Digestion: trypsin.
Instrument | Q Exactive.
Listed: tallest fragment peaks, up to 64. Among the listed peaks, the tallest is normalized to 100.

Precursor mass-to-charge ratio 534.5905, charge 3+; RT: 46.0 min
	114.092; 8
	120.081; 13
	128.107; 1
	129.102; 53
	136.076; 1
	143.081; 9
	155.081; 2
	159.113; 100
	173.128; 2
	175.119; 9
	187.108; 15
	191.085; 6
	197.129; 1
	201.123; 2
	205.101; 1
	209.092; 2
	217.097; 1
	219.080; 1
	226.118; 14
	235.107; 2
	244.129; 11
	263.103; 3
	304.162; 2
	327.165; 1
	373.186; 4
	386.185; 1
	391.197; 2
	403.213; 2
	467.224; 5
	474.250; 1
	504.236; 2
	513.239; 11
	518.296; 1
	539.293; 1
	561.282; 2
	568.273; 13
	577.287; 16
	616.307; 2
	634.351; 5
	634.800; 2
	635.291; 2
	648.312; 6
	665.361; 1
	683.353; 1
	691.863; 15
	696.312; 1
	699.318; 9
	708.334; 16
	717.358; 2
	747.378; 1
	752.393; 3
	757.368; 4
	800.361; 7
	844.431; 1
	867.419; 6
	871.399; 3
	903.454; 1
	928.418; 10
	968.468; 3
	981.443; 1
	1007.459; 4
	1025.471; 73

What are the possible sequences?
SVFDKPGATMTYER (confident, 99%)

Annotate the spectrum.
y(1): 175.119
y(2): 304.162
y(3): 467.224
y(4): 568.273
y(5): 699.318
y(6): 800.361
y(7): 871.399
y(8): 928.418
y(9): 1025.471
y(9)++: 513.239
y(11)++: 634.800
y(12)++: 708.334
b(2): 187.108
b(9): 903.454
y(9)-H2O: 1007.459
y(9)-H2O++: 504.236
a(2): 159.113
internal PG: 155.081
internal PGA: 226.118
internal FD-CO: 235.107
internal DK: 244.129
internal FD: 263.103
internal PGAT: 327.165
internal FDK: 391.197
Imm-F: 120.081
Imm-Y: 136.076
Probable second peptide in the scan: VTDSFTIER (2+, m/z 534.27): b(2) 201.123, y(4) 518.296, y(5) 665.361, y(6) 752.393, y(7) 867.419, y(8) 968.468